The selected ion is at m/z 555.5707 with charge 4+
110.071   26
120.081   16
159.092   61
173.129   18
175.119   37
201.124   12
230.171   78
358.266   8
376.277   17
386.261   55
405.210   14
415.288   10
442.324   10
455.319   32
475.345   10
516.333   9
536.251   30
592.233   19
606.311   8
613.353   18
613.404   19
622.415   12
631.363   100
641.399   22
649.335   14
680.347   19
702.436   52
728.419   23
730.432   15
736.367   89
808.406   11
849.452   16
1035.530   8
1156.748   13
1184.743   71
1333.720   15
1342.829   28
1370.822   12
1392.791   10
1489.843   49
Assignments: 175.119 y1 | 405.210 y3 | 536.251 y4 | 649.335 y5 | 736.367 y6 | 849.452 y7 | 1035.530 y8 | 1392.791 y9 | 1489.843 y10 | 358.266 b1 | 415.288 b2 | 516.333 b3 | 631.363 b4 | 730.432 b5 | 1184.743 b7 | 1370.822 b8 | 613.353 b4-H2O | 702.436 a5 | 1156.748 a7 | 1342.829 a8 | 173.129 IS-CO internal | 201.124 IS internal | 455.319 PK(tmt) internal | 641.399 PK(tmt)W internal | 159.092 imm W | 230.171 whole tag
First choice: (tmt)-KGTDVPK(tmt)WISIMTER
Estimated confidence: 75%
Alternatives: K(tmt)GTDVPK(tmt)WISIMTER (25%)
Positional isomers that this scan does not fully resolve.
Measured neutral mass: 2218.254 Da

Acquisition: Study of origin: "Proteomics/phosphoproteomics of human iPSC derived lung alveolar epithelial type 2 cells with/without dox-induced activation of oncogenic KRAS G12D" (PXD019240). Species of origin: Homo sapiens. Experimental condition: strain: iPSC line with NKX2-1 GFP and SFTPC tdTomato reporters; material: iPSC-derived alveolar epithelial type 2 cells; genotype: doxycycline-inducible KRAS G12D in AAVS1; extract: whole proteome; tmt mix: doxycycline vs vehicle. Cleaved with trypsin. Mass spectrometer: Q Exactive HF-X. Where isotope peaks gave a fragment's charge, it was converted to its singly charged m/z.